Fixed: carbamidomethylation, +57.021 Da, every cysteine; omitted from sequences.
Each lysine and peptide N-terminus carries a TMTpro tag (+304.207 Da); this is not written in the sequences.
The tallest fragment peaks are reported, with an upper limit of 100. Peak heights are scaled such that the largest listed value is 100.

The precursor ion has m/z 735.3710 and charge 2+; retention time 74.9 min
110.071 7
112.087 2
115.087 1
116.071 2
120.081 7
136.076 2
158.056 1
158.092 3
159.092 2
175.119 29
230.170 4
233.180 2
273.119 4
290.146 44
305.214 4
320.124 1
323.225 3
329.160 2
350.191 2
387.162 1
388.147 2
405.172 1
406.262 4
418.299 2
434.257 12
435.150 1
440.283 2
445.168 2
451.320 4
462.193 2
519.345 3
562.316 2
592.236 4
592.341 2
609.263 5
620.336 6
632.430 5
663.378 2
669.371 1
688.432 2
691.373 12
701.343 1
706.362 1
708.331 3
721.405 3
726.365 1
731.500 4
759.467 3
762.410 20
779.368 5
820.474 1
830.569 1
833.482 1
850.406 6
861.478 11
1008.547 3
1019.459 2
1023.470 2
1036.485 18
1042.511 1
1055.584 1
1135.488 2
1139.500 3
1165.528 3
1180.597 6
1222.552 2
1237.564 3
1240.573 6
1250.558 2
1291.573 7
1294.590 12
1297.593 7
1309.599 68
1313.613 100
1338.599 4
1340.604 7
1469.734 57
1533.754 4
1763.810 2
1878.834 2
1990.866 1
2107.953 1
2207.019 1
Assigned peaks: 175.119: y1 +R; 290.146: y2 +D; 405.172: y3 +D; 462.193: y4 +G; 609.263: y5 +F; 708.331: y6 +V; 779.368: y7 +A; 850.406: y8 +A; 1036.485: y9 +W; 434.257: b1 +E; 620.336: b2 +W; 691.373: b3 +A; 762.410: b4 +A; 861.478: b5 +V; 1008.547: b6 +F; 1180.597: b8 +GD; 158.092: y1-NH3; 273.119: y2-NH3; 387.162: y3-H2O; 388.147: y3-NH3; 445.168: y4-NH3; 592.236: y5-NH3; 1019.459: y9-NH3; 406.262: a1; 592.341: a2; 663.378: a3; 833.482: a5; 726.365: prec-H2O 2+; 1469.734: prec; 320.124: int FGD; 329.160: int WAA; 435.150: int FGDD; 112.087: imm(R-NH3); 120.081: imm(F); 159.092: imm(W); 305.214: tag ion
Proposed peptide: EWAAVFGDDR [confident]
Modifications: only the fixed ones | Theoretical neutral mass: 1468.7271 Da | Precursor error: +0.2 ppm | Explained intensity: 49% | Bonds covered: 9 of 9 | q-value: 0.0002 | Taxon: Rattus norvegicus | Neutral mass: 1468.727 Da

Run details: Species: Rattus norvegicus. Sample conditions: material: hippocampus; time: young adult (8 weeks old at start); tmt mix: ethanol gavage and water gavage rats; fraction: 23. Proteins were digested with trypsin. MS used: Q Exactive HF.